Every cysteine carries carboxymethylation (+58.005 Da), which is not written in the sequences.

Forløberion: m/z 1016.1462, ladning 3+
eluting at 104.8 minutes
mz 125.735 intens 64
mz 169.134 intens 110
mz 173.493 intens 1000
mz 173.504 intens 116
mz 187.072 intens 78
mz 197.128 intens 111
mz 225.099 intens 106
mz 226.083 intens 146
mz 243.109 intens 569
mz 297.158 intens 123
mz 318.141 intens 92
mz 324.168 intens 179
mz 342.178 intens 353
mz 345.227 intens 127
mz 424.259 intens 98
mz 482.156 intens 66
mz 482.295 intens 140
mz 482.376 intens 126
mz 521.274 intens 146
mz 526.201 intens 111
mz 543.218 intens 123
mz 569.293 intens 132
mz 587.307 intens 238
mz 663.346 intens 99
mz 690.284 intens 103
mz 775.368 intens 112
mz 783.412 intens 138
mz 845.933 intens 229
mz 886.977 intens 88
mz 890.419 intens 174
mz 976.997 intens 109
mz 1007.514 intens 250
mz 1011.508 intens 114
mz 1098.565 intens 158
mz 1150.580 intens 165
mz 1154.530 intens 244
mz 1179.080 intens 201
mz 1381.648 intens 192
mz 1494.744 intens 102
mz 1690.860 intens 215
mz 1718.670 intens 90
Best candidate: DANQNFGPSYNQGQTVNLSLDLTHNNGK [probable, 90%]
Modified residues: none
Molecular formula: C128H196N40O47
Matched intensity: 16%
Bond coverage: 8 of 27
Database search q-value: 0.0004
Taxon: Homo sapiens
Precursor neutral mass: 3045.417 Da
Identified fragments:
mz 125.735 intens 64 "?"
mz 169.134 intens 110 "?"
mz 173.493 intens 1000 "?"
mz 173.504 intens 116 "?"
mz 187.072 intens 78 "b2"
mz 197.128 intens 111 "?"
mz 225.099 intens 106 "?"
mz 226.083 intens 146 "?"
mz 243.109 intens 569 "?"
mz 297.158 intens 123 "?"
mz 318.141 intens 92 "?"
mz 324.168 intens 179 "?"
mz 342.178 intens 353 "?"
mz 345.227 intens 127 "?"
mz 424.259 intens 98 "?"
mz 482.156 intens 66 "?"
mz 482.295 intens 140 "?"
mz 482.376 intens 126 "?"
mz 521.274 intens 146 "?"
mz 526.201 intens 111 "?"
mz 543.218 intens 123 "b5"
mz 569.293 intens 132 "?"
mz 587.307 intens 238 "?"
mz 663.346 intens 99 "y12++"
mz 690.284 intens 103 "b6"
mz 775.368 intens 112 "?"
mz 783.412 intens 138 "y7"
mz 845.933 intens 229 "?"
mz 886.977 intens 88 "?"
mz 890.419 intens 174 "?"
mz 976.997 intens 109 "y18++"
mz 1007.514 intens 250 "?"
mz 1011.508 intens 114 "?"
mz 1098.565 intens 158 "y10"
mz 1150.580 intens 165 "y21++"
mz 1154.530 intens 244 "?"
mz 1179.080 intens 201 "y22++"
mz 1381.648 intens 192 "?"
mz 1494.744 intens 102 "?"
mz 1690.860 intens 215 "?"
mz 1718.670 intens 90 "?"
Probably mixed in: QNVPVINITYDSTPEDVK (2+, m/z 1016.52): 243.109 [b2] | 342.178 [b3] | 587.307 [y5] | 890.419 [y8] | 1154.530 [y10] | 1381.648 [y12] | 1494.744 [y13] | 1690.860 [y15]

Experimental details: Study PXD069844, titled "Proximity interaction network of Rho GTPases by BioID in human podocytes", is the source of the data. Material from Homo sapiens was analysed. Recorded for this sample: material: immortalized podocytes, streptavidin pulldown; treatment: BioID bait Rac1; genotype: nucleotide-free mutant. The digestion used trypsin. The experiment used Orbitrap Fusion as its mass spectrometer.